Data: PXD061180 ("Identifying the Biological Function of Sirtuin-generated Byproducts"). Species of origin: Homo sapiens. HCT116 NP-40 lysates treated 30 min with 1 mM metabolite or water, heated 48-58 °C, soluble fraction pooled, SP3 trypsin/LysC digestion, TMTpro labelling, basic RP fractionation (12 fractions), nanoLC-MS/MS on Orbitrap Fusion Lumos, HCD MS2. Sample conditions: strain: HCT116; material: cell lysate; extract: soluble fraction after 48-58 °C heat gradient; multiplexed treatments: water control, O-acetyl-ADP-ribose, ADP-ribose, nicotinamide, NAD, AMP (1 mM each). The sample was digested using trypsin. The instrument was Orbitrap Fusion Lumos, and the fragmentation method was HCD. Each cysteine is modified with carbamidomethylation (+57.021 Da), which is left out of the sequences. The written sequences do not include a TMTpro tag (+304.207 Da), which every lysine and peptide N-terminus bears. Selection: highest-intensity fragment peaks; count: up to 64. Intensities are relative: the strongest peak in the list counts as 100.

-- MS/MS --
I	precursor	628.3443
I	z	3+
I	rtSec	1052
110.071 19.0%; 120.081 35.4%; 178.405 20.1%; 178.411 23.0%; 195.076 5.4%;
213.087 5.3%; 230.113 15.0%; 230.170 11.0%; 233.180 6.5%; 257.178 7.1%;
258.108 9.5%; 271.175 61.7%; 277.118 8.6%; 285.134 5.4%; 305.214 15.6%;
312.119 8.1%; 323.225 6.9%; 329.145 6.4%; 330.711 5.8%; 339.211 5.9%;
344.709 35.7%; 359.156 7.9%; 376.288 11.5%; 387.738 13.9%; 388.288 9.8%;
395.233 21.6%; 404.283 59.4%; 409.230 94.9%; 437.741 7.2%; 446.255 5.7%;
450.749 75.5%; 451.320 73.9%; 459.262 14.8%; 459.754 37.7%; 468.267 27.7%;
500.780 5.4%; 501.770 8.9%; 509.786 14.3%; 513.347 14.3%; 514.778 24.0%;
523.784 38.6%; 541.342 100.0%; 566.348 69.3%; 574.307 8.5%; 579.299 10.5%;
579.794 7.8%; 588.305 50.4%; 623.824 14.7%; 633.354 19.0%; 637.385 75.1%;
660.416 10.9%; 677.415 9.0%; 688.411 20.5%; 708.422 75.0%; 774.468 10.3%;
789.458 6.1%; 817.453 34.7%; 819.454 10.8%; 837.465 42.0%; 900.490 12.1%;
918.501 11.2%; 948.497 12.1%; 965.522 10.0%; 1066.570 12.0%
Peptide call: VHFETQEAADK (confidence 0.99)
PTMs: only the fixed ones; Molecular formula: C71[13C]14H133N17[15N]4O26; Bond coverage: 10 of 10; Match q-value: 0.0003; From protein: Polyadenylate-binding protein 4 (PABPC4, Q13310); Location: 143-153; Species: Homo sapiens; Peptide ends: one end was not made by the enzyme
Fragment assignments: 110.071 (H immonium), 120.081 (F immonium), 230.113 (int TQ), 258.108 (int QE), 271.175 (b2++), 277.118 (int FE), 285.134 (int HF), 305.214 (tag ion), 329.145 (int QEA), 344.709 (b3++), 359.156 (int ETQ), 376.288 (a1), 404.283 (b1), 409.230 (b4++), 450.749 (b5-H2O++), 451.320 (y1), 459.754 (b5++), 513.347 (a2), 514.778 (b6-H2O++), 523.784 (b6++), 541.342 (b2), 566.348 (y2), 579.299 (b7-H2O++), 579.794 (b7-NH3++), 588.305 (b7++), 623.824 (b8++), 637.385 (y3), 660.416 (a3), 688.411 (b3), 708.422 (y4), 789.458 (a4), 817.453 (b4), 819.454 (y5-H2O), 837.465 (y5), 900.490 (b5-H2O), 918.501 (b5), 948.497 (y6-NH3), 965.522 (y6), 1066.570 (y7)